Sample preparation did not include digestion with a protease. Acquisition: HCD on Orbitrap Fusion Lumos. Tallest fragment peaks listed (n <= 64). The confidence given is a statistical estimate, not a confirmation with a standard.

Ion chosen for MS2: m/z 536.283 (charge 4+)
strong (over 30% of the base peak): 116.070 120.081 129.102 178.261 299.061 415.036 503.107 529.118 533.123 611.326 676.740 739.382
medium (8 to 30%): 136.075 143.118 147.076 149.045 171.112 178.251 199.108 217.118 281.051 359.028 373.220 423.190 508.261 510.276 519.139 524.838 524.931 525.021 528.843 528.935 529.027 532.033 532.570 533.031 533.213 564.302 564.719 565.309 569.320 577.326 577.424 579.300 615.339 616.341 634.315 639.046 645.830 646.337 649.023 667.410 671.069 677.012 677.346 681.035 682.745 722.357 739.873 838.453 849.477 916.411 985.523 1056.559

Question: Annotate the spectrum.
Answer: 217.12 [y2 +PT] | 373.22 [y3 +R] | 510.28 [y4 +H] | 611.33 [y5 +T] | 739.38 [y6 +Q] | 838.45 [y7 +V] | 985.52 [y8 +F] | 1056.56 [y9 +A] | 564.30 [y10^2+ +A] | 645.83 [y11^2+ +Y] | 739.87 [y13^2+ +ST] | 634.32 [y17^3+] | 677.01 [y18^3+ +K] | 565.31 [b5] | 508.26 [b9^2+] | 579.30 [b11^2+ +AA] | 199.11 [y2-H2O] | 722.36 [y6-NH3] | 423.19 [int STYA] | 120.08 [F immonium] | 136.08 [Y immonium] | 646.34 [y11^2+ isotope] | 677.35 [y18^3+ isotope]

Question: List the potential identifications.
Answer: IKADHVSTYAAFVQTHRPT [99%]

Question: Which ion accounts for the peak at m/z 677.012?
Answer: At m/z 677.012 the ion is y18^3+, which denotes the last 18 residues (KADHVSTYAAFVQTHRPT), charge 3+.

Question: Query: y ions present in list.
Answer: y2, y3, y4, y5, y6, y7, y8, y9, y10, y11, y13, y17 and y18.

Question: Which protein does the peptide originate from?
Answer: HLA class II histocompatibility antigen, DP alpha 1 chain (HLA-DPA1, P20036), residues 32 to 50.